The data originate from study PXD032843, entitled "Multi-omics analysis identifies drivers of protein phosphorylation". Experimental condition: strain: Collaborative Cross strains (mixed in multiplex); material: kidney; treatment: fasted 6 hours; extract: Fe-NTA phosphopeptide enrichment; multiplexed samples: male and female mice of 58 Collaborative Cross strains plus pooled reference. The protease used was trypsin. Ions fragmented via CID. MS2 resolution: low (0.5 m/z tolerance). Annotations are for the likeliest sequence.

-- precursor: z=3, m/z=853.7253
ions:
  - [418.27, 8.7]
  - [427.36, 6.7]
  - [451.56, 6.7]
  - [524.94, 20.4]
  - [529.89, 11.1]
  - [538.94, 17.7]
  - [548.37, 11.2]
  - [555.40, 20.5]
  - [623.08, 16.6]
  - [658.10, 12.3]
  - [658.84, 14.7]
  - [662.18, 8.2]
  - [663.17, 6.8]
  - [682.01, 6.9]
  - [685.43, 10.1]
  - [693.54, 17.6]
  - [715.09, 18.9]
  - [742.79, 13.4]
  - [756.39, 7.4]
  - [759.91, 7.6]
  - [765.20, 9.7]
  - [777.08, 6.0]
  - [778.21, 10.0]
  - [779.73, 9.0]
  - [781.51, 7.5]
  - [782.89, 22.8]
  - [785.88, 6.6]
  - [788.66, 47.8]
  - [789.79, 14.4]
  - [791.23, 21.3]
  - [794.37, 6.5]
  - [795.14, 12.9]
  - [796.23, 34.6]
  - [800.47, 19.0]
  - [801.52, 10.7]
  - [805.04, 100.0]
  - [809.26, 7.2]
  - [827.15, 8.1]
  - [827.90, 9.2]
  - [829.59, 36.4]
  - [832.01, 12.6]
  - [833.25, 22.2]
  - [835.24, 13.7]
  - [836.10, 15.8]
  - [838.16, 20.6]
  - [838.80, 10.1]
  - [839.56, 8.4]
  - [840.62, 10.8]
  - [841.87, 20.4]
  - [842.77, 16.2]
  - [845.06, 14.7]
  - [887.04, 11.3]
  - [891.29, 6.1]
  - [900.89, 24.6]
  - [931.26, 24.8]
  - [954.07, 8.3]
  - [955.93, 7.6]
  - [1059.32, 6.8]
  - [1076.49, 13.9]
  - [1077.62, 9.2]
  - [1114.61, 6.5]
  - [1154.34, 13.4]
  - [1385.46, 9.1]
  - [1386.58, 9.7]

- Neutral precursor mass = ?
  2558.154 Da, obtained as 3 × (m/z − 1.00728).

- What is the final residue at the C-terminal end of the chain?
  Arginine, i.e. R.

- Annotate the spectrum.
  * 1386.58 = y11
* 742.79 = y12++ +P
* 418.27 = b1 +[+304.2071]-I
* 555.40 = b2 +H
* 781.51 = b4 +PE
* 1076.49 = b7 +ASH
* 538.94 = b7++
* 715.09 = b11++
* 900.89 = b14++ +QQD
* 662.18 = y5-H3PO4
* 777.08 = y6-H3PO4
* 682.01 = y18-H3PO4+++
* 623.08 = b9++ or y9++
* 693.54 = y12-H3PO4++ or y11++
* 1077.62 = b7 isotope

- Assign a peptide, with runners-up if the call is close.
  [+304.2071]-IHPEASHPAAIQQDS[+79.9663]C[+57.0215]EER
Match confidence: confident